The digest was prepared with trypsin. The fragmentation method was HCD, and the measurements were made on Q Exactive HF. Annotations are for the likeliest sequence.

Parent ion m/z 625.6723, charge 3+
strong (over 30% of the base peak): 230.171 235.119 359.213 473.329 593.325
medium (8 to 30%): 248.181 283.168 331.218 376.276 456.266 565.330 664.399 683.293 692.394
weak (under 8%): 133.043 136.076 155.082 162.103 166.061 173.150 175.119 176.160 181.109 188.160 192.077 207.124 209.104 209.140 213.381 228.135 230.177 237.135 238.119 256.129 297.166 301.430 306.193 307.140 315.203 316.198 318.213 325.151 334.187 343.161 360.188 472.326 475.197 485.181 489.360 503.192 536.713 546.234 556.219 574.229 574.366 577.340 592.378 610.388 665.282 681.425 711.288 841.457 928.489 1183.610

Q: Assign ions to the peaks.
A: immonium C(cam) at 133.043; internal PG at 155.082; internal AH-CO at 181.109; internal PH-CO at 207.124; internal AH at 209.104; internal HV-CO at 209.140; whole tag at 230.171; internal PH at 235.119; internal HV at 237.135; internal PGT-H2O at 238.119; internal PGT at 256.129; b3++ at 297.166; a1+ at 331.218; internal PHV at 334.187; internal PGTS at 343.161; b1+ at 359.213; y1+ at 376.276; b2+ at 456.266; y2+ at 473.329; internal PGTSC(cam) at 503.192; a3+ at 565.330; internal PGTSC(cam)A at 574.229; y3-H2O+ at 592.378; b3+ at 593.325; y3+ at 610.388; y4-NH3+ at 664.399; y4+ at 681.425; b4+ at 692.394; y5+ at 841.457; y6+ at 928.489; y9+ at 1183.610

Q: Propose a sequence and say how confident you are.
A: (tmt)-EPHVPGTSC(cam)AHPK(tmt), high

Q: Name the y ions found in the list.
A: y1, y2, y3, y4, y5, y6 and y9.

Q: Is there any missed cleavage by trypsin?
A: No missed sites.

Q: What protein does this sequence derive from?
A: Shiftless antiviral inhibitor of ribosomal frameshifting protein homolog (Shfl, Q8CAK3), residues 215 to 227.